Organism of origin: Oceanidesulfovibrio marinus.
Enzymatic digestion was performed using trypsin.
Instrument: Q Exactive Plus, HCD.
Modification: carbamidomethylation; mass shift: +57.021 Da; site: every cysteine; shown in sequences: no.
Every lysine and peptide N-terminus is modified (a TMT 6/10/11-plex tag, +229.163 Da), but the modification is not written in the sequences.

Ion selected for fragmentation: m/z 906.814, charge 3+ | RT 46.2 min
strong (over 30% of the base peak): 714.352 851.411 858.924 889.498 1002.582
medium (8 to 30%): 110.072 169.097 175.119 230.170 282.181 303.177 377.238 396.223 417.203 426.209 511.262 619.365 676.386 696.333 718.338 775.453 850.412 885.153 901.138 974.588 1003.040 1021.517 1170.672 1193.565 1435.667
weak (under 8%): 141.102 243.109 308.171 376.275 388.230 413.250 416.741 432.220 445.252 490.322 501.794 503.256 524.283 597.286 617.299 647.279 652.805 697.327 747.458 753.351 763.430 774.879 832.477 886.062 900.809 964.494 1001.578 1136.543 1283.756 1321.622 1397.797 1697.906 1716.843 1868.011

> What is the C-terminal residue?
Arginine (R)

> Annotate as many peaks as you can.
175.119 = y1+ +R | 303.177 = y3+ +GA | 432.220 = y4+ +E | 503.256 = y5+ +A | 617.299 = y6+ +N | 714.352 = y7+ +P | 851.411 = y8+ +H | 426.209 = y8++ | 964.494 = y9+ +I | 1021.517 = y10+ +G | 511.262 = y10++ | 1136.543 = y11+ +D | 1193.565 = y12+ +G | 597.286 = y12++ | 1321.622 = y13+ +Q | 1435.667 = y14+ +N | 718.338 = y14++ | 774.879 = y15++ +L | 1716.843 = y17+ +PA | 858.924 = y17++ | 377.238 = b1+ +F | 490.322 = b2+ +L | 619.365 = b3+ +E | 676.386 = b4+ +G | 775.453 = b5+ +V | 832.477 = b6+ +G | 889.498 = b7+ +G | 1002.582 = b8+ +I | 1170.672 = b10+ +PA | 1283.756 = b11+ +L | 1397.797 = b12+ +N | 1697.906 = b15+ +QGD | 1868.011 = b17+ +GI | 1003.040 = b18++ +H | 697.327 = y7-NH3+ | 417.203 = y8-H2O++ | 652.805 = y13-NH3++ | 850.412 = y17-NH3++ | 747.458 = a5+ | 974.588 = a8+ | 900.809 = prec-H2O+++ | 901.138 = prec-NH3+++ | 141.102 = PA-CO internal | 169.097 = PA internal | 243.109 = NQ internal | 282.181 = IPA internal | 308.171 = GIH internal | 396.223 = PALN internal | 524.283 = PALNQ internal | 110.072 = imm. H | 230.170 = intact tag

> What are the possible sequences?
FLEGVGGIPALNQGDGIHPNAEGAR
Estimated confidence: near certain, 99%

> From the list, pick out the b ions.
b1, b2, b3, b4, b5, b6, b7, b8, b10, b11, b12, b15, b17 and b18.

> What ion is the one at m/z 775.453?
The peak at m/z 775.453 is the ion b5+, which here means the first 5 residues (FLEGV), charge 1+.